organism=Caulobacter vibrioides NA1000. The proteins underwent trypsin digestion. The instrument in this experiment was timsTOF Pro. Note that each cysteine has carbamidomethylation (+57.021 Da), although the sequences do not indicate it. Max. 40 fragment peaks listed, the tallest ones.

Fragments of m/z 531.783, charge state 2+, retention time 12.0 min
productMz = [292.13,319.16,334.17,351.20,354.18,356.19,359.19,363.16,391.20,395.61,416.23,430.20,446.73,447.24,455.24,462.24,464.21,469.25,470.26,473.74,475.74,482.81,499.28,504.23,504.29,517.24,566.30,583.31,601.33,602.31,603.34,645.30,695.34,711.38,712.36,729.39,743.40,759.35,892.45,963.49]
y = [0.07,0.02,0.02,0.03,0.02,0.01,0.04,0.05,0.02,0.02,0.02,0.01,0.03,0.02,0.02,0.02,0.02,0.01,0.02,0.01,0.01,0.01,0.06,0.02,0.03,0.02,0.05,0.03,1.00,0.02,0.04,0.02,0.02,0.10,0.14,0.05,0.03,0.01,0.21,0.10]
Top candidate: VAYQPQQTK
Posterior probability: 0.99
Molecular formula: C47H75N13O15 | Calculated monoisotopic mass: 1061.5506 Da | Matched intensity: 76% | Bond coverage: 5 of 8 | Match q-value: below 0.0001 | Protein: Cell cycle regulatory protein GcrA (gcrA, A0A0H3C9J4) | Position in protein: 149-157 | Neutral mass: 1061.551 Da
Fragment matches: {"y4": 504.29, "y5": 601.33, "y6": 729.39, "y7": 892.45, "y7++": 446.73, "y8": 963.49, "b3": 334.17, "b4": 462.24, "y3-NH3": 359.19, "y6-H2O": 711.38, "y6-NH3": 712.36, "y6-H2O++": 356.19, "y8-NH3++": 473.74, "int. YQ": 292.13, "int. QPQ": 354.18, "int. YQPQ": 517.24}